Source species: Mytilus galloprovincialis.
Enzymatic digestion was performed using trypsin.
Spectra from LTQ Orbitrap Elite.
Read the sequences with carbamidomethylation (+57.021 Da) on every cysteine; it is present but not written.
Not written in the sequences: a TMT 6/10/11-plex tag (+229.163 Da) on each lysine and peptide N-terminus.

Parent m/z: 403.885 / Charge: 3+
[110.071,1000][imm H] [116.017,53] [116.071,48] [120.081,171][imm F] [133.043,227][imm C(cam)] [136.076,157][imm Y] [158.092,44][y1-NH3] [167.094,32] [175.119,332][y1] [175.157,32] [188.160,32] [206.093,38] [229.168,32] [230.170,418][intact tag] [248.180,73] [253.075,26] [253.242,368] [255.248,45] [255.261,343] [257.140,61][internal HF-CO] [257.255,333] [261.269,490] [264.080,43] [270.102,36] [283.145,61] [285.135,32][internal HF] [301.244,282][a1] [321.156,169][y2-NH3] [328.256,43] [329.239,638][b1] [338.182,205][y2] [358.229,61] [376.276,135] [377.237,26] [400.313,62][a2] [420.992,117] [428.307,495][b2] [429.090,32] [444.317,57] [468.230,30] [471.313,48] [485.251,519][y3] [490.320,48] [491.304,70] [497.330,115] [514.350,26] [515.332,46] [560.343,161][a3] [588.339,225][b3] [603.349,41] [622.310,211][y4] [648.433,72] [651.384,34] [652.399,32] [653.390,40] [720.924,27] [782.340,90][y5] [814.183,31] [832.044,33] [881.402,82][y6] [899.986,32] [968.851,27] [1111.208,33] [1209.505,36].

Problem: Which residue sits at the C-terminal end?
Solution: Arginine (R).

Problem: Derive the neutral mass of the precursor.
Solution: By the relation M = (m/z − 1.00728) × 3, M is 1208.633 Da.

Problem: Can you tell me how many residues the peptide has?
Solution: The peptide has 7 residues.

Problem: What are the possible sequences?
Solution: VVCHFYR
Match confidence: almost certain

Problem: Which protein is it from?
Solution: Thioredoxin domain-containing protein 9 (MGAL_10B049785, A0A8B6CEG6), residues 88 to 94.

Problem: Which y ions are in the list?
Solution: y1, y2, y3, y4, y5 and y6.